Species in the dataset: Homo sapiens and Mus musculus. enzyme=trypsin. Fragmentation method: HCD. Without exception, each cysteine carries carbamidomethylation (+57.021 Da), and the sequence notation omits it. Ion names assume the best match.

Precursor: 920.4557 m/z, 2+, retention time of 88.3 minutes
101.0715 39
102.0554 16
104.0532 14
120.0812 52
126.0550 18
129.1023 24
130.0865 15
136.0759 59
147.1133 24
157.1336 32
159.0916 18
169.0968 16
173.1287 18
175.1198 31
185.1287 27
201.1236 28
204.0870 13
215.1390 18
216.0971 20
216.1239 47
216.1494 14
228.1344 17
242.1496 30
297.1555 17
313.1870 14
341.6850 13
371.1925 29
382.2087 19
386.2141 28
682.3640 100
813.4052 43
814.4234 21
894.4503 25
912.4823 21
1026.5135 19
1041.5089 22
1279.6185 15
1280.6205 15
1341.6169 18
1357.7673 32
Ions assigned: 147.1133 is y(1); 894.4503 is y(8); 1041.5089 is y(9); 1341.6169 is y(12); 185.1287 is b(2); 313.1870 is b(3); 129.1023 is y(1)-18; 130.0865 is y(1)-17; 382.2087 is b(4)-18; 157.1336 is a(2); 101.0715 is imm(Q); 102.0554 is imm(E); 104.0532 is imm(M); 120.0812 is imm(F)
Top candidate: ALQSVDNAFGMLM(ox)EGLK (confidence 0.55) / ALQSVDNAFGM(ox)LMEGLK (confidence 0.30)
Localization is not certain.
Species: Mus musculus
Precursor neutral mass: 1838.897 Da